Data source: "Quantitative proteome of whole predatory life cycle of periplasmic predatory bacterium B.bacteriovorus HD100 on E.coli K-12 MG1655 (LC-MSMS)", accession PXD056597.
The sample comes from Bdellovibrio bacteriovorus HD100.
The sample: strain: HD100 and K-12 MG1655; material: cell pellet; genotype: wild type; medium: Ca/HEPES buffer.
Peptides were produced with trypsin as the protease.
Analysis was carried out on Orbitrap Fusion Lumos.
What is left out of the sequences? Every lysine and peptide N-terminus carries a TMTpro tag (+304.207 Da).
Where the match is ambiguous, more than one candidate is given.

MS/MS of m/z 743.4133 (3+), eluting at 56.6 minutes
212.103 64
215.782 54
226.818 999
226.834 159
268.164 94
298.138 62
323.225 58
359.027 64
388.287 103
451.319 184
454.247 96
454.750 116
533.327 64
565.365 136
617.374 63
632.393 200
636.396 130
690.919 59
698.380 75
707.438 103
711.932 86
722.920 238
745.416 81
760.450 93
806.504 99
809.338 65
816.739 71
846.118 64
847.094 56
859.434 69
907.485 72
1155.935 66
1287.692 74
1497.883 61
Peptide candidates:
#1 EVVQM[Oxidation]M[Oxidation]TPAVVAANK (high)
PTMs: oxidation on M5 and oxidation on M6 | Molecular formula: C84[13C]14H168N20[15N]4O29S2 | Precursor error: -0.9 ppm | Share of listed intensity explained: 29% | Bonds covered: 9 of 14 | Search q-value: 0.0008 | Order not shown by the fragments: E1-V2, M6-V10
Annotation: 268.16 = int. PAV, 451.32 = y1, 533.33 = b2, 565.37 = y2, 632.39 = b3, 636.40 = y3, 707.44 = y4, 760.45 = b4, 806.50 = y5, 907.49 = b5